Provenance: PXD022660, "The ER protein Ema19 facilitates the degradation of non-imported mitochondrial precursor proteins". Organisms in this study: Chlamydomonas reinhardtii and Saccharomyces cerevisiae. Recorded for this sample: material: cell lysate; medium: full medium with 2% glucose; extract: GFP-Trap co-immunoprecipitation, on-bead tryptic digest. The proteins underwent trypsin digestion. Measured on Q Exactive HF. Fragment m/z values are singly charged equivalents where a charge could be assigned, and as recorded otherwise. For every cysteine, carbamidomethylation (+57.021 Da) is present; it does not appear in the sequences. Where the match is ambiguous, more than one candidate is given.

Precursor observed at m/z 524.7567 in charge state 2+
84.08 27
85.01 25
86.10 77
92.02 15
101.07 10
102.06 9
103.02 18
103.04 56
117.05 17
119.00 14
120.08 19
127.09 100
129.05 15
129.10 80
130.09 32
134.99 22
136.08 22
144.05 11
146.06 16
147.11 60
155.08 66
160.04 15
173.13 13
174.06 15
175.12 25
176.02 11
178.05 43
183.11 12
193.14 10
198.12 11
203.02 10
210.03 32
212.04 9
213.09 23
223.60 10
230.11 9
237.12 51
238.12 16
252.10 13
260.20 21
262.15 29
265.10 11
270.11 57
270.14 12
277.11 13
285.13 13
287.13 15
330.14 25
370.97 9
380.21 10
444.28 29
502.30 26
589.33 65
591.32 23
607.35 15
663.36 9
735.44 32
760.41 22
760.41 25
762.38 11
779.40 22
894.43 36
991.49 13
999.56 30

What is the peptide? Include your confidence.
1. GPDW[Trp->Kynurenin]SGNAIK, highly likely

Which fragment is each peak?
84.08 [imm K-NH3], 86.10 [imm L/I], 127.09 [a2], 129.10 [y1-H2O], 130.09 [y1-NH3], 147.11 [y1], 155.08 [b2], 252.10 [b3-H2O], 260.20 [y2], 270.11 [b3], 330.14 [int(SGNA)], 502.30 [y5], 589.33 [y6], 762.38 [y7-NH3], 779.40 [y7], 894.43 [y8], 991.49 [y9]

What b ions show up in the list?
b2 and b3.

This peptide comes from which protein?
Asparagine synthetase [glutamine-hydrolyzing] 1 (ASN1, P49089, Saccharomyces cerevisiae), residues 31 to 40.